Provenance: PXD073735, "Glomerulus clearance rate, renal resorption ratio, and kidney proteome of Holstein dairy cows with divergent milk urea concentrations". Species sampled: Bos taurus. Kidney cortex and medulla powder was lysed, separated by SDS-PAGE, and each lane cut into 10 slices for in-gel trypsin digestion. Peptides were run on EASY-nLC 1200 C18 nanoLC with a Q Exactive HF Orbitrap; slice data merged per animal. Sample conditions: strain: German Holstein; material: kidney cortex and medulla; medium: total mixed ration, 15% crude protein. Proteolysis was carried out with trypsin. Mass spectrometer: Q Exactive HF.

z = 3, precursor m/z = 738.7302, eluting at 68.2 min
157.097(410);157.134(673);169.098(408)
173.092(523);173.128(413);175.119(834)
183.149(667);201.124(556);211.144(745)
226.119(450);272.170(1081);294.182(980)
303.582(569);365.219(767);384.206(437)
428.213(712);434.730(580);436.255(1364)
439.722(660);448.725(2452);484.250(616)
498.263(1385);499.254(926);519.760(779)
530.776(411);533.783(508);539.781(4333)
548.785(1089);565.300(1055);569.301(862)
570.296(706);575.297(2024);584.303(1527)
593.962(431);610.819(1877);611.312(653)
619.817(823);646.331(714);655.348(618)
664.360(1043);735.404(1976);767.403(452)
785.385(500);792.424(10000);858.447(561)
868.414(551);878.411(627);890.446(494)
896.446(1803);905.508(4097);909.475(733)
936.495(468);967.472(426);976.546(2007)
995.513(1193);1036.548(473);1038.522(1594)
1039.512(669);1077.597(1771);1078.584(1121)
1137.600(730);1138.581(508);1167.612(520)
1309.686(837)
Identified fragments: y2 +FK = 294.182, y3 +A = 365.219, y4 +A = 436.255, y5 +E = 565.300, y6 +V = 664.360, y7 +A = 735.404, y8 +G = 792.424, y9 +I = 905.508, y10 +A = 976.546, y11 +T = 1077.597, y20++ = 1036.548, b9 = 909.475, b10 +E = 1038.522, b10++ = 519.760, b11 +V = 1137.600, b11++ = 569.301, b12++ +T = 619.817, b13 +A = 1309.686, b13++ = 655.348, b12-H2O++ = 610.819, b12-NH3++ = 611.312, b13-H2O++ = 646.331, b16-NH3++ = 767.403, AP internal = 169.098, TA internal = 173.092, LS-CO internal = 173.128, PL-CO internal = 183.149, LS internal = 201.124, PL internal = 211.144
Call: AAPLSRDPTEVTAIGAVEAAFK (0.99)
Mods: none
Formula: C98H160N26O32
Precursor mass error: -0.2 ppm
Backbone bonds with an ion: 13 of 21
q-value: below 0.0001
Protein's organism: Bos taurus
Stretches of unproven order: P3-T9, F21-K22